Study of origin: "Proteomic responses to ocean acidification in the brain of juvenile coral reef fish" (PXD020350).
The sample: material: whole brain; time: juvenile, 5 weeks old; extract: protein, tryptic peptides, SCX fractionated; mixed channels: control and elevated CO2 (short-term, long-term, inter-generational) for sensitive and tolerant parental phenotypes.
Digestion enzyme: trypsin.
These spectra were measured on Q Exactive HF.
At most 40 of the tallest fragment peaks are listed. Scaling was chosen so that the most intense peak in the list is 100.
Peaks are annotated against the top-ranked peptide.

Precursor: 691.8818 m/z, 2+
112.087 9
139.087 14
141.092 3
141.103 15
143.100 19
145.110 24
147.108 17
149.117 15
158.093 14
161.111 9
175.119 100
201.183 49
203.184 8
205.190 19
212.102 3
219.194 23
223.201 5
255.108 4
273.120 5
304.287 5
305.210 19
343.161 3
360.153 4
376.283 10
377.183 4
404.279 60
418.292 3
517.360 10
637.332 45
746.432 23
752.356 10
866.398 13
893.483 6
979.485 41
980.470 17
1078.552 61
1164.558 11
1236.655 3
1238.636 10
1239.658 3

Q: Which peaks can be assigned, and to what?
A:
- y1, 175.119
- y3, 377.183
- y5, 637.332
- y6, 752.356
- y7, 866.398
- y8, 979.485
- b1, 404.279
- b2, 517.360
- b4, 746.432
- y1-NH3, 158.093
- y2-NH3, 273.120
- y3-NH3, 360.153
- a1, 376.283
- int(LND), 343.161
- imm R-NH3, 112.087
- tag ion, 305.210

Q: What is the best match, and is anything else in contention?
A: [+304.2054]-VLNDFLSDR 99%

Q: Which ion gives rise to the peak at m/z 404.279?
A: At m/z 404.279: b1, corresponding to the first residue (V), charge 1+.

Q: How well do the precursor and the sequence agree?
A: Taking 691.8827 as the calculated m/z, the error equals -1.3 ppm.